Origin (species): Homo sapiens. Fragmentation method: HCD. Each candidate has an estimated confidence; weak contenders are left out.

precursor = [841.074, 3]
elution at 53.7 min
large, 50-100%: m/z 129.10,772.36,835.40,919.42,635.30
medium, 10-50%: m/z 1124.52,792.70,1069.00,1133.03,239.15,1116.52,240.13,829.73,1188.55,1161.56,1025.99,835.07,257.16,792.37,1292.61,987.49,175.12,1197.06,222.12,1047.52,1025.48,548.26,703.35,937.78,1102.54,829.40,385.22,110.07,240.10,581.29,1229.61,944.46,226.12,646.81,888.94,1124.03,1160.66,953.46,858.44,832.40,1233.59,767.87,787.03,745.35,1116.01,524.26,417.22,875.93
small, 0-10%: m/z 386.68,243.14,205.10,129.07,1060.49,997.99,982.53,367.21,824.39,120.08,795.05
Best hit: KQQSGSELEELMNKFHSMNQR [0.99]
PTMs: none
Protein: Epidermal growth factor receptor kinase substrate 8-like protein 2 (EPS8L2, Q9H6S3)
Taxon: Homo sapiens
Precursor neutral mass: 2520.200 Da
Order not shown by the fragments: G5-S6, N19-Q20
Marked peaks: 175.12 (y1); 417.22 (y3); 548.26 (y4); 635.30 (y5); 772.36 (y6); 386.68 (y6^2+); 919.42 (y7); 1047.52 (y8); 524.26 (y8^2+); 1161.56 (y9); 581.29 (y9^2+); 1292.61 (y10); 646.81 (y10^2+); 703.35 (y11^2+); 767.87 (y12^2+); 832.40 (y13^2+); 888.94 (y14^2+); 953.46 (y15^2+); 1025.48 (y17^2+); 1069.00 (y18^2+); 1133.03 (y19^2+); 1197.06 (y20^2+); 257.16 (b2); 385.22 (b3); 745.35 (b7); 858.44 (b8); 987.49 (b9); 1116.52 (b10); 1229.61 (b11); 1060.49 (y18-NH3^2+); 1124.03 (y19-H2O^2+); 1124.52 (y19-NH3^2+); 1188.55 (y20-NH3^2+); 239.15 (b2-H2O); 240.13 (b2-NH3); 367.21 (b3-H2O); 835.07 (p-H2O^3+); 835.40 (p-NH3^3+); 243.14 (int(NK)); 110.07 (imm. H); 120.08 (imm. F); 1025.99 (y17^2+ 13C)